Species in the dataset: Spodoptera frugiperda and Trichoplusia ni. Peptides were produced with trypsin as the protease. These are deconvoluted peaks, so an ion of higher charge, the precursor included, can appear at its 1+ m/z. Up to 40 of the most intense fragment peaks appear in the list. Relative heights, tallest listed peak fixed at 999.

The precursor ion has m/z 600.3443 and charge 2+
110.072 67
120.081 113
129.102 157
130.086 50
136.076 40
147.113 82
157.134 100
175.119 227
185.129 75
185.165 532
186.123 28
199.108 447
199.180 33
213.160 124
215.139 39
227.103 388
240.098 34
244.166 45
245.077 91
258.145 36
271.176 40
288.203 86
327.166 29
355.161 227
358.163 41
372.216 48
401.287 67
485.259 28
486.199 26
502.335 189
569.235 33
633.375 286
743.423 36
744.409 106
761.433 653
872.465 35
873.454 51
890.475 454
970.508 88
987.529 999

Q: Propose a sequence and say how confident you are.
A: VLPEQMTILR
ID confidence: firm, 99%

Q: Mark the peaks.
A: y1 at 175.119, y2 at 288.203, y3 at 401.287, y4 at 502.335, y5 at 633.375, y6 at 761.433, y7 at 890.475, y8 at 987.529, b2 at 213.160, y2-NH3 at 271.176, y6-H2O at 743.423, y6-NH3 at 744.409, y6-H2O++ at 372.216, y7-H2O at 872.465, y7-NH3 at 873.454, y8-NH3 at 970.508, y8-H2O++ at 485.259, a2 at 185.165, int. PE-CO at 199.108, int. TI at 215.139, int. PE at 227.103, int. PEQ at 355.161, int. PEQM at 486.199

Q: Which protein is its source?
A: Piwi-like protein Siwi (LOC118265711, A0A2H1VJ96, Spodoptera frugiperda), residues 118 to 127.

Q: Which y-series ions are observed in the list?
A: y1, y2, y3, y4, y5, y6, y7 and y8.

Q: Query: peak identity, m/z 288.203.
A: Ion y2 is the peak at m/z 288.203: the last 2 residues (LR), charge 1+.

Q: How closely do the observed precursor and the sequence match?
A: Calculated m/z 600.3445 implies an error of -0.3 ppm.